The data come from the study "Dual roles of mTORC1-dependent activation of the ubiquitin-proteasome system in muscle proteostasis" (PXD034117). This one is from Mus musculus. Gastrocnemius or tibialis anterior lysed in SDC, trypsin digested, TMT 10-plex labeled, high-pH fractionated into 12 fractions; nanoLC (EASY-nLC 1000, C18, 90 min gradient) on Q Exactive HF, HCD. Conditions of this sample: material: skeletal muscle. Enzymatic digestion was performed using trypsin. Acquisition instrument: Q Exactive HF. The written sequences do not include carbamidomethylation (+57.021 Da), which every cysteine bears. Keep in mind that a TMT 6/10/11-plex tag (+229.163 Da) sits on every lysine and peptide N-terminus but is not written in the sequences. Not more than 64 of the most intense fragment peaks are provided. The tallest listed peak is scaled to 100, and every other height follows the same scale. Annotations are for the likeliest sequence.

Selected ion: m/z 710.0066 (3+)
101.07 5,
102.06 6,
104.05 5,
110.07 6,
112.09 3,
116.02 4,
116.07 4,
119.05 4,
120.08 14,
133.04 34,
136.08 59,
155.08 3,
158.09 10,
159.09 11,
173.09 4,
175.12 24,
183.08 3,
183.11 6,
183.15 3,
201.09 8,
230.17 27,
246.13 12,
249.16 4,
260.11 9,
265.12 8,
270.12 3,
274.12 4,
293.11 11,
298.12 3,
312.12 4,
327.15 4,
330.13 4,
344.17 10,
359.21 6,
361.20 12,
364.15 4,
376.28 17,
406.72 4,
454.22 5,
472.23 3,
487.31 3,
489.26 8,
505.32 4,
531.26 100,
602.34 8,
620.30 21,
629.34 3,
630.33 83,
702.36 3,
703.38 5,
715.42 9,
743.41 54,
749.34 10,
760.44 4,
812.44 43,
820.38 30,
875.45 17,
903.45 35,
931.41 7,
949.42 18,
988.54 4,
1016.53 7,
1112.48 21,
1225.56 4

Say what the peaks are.
175.12  y1 +R
361.20  y2 +W
489.26  y3 +Q
620.30  y4 +M
749.34  y5 +E
820.38  y6 +A
949.42  y7 +E
1112.48  y8 +Y
1225.56  y9 +I
359.21  b1 +E
531.26  b3 +GD
630.33  b4 +V
743.41  b5 +L
903.45  b6 +C
1016.53  b7 +I
158.09  y1-17
344.17  y2-17
472.23  y3-17
931.41  y7-18
602.34  a4
715.42  a5
875.45  a6
988.54  a7
173.09  int EA-28
183.08  int EA-18
201.09  int EA
246.13  int LC-28
260.11  int MQ
265.12  int YE-28
274.12  int LC
293.11  int YE
312.12  int EAE-18
330.13  int EAE
364.15  int YEA
101.07  immonium Q
102.06  immonium E
104.05  immonium M
112.09  immonium R-17
133.04  immonium C(cam)
136.08  immonium Y
159.09  immonium W
230.17  tag ion

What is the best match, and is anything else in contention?
1. EGDVLCIYEAEMQWR: firm, 99%

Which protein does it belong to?
NADH dehydrogenase [ubiquinone] 1 beta subcomplex subunit 10 (Ndufb10, Q9DCS9), residues 79 to 93.